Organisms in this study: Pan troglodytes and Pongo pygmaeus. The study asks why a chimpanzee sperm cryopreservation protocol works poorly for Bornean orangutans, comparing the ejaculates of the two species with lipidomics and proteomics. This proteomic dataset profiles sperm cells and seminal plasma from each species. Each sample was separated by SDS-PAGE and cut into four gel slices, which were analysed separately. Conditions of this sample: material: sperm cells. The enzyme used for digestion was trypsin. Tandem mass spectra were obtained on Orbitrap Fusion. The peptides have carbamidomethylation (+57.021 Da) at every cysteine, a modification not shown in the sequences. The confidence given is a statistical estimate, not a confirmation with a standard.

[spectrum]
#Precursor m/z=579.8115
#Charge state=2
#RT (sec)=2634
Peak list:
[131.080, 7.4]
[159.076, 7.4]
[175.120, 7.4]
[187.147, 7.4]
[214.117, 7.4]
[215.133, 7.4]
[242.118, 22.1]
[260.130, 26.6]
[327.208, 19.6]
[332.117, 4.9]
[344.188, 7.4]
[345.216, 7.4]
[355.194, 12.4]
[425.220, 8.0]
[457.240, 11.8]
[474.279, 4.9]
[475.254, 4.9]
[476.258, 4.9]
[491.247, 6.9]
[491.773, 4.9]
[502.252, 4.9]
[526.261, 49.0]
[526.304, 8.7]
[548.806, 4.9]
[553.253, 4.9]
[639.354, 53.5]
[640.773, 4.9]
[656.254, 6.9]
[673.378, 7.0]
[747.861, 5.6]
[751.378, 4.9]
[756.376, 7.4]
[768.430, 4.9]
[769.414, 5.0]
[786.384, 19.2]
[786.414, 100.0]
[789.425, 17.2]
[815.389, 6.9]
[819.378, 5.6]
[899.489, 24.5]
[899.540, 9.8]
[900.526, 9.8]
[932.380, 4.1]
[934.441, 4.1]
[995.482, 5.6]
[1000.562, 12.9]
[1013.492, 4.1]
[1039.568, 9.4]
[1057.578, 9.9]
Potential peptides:
1. TGTLFLTSYR [99%]
Formula: C53H83N13O16
Matched intensity: 59%
Bonds covered: 8 of 9
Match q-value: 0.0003
Neutral mass: 1157.608 Da
Marked peaks: 175.120 y(1), 425.220 y(3), 526.261 y(4), 639.354 y(5), 786.414 y(6), 899.489 y(7), 1000.562 y(8), 1057.578 y(9), 159.076 b(2), 260.130 b(3), 491.773 y(8)-H2O²⁺, 1039.568 y(9)-H2O, 242.118 b(3)-H2O, 355.194 b(4)-H2O, 131.080 a(2)